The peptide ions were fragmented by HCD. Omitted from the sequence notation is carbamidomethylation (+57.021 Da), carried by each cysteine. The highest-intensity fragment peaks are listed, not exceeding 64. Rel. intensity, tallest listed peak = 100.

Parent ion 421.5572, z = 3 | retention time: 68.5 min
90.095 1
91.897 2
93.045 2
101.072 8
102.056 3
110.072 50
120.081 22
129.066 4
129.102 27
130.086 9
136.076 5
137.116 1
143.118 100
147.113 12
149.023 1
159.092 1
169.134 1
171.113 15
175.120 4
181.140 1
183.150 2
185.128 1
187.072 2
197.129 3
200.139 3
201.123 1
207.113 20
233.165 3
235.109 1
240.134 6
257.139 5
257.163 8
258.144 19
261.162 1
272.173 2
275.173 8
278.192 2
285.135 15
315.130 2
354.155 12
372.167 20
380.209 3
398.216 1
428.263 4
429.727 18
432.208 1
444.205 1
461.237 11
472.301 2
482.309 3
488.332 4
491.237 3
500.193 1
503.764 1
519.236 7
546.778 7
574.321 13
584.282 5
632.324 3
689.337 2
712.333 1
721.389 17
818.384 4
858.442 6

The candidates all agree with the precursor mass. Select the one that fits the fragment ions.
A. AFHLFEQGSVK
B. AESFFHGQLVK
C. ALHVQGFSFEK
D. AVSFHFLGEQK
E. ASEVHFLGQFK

D, sequence AVSFHFLGEQK.

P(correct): 99%
Fragment annotation: 147.113 [y1], 275.173 [y2], 461.237 [y4], 574.321 [y5], 721.389 [y6], 858.442 [y7], 429.727 [y7²⁺], 546.778 [y9²⁺], 171.113 [b2], 258.144 [b3], 689.337 [b6], 129.102 [y1-H2O], 130.086 [y1-NH3], 257.163 [y2-H2O], 444.205 [y4-NH3], 240.134 [b3-H2O], 143.118 [a2], 187.072 [internal GE], 207.113 [internal SF-CO], 233.165 [internal FL-CO], 235.109 [internal SF], 257.139 [internal FH-CO], 261.162 [internal FL], 285.135 [internal FH], 315.130 [internal GEQ], 354.155 [internal SFH-H2O], 372.167 [internal SFH], 398.216 [internal HFL], 519.236 [internal SFHF], 101.072 [imm(Q)], 102.056 [imm(E)], 110.072 [imm(H)], 120.081 [imm(F)]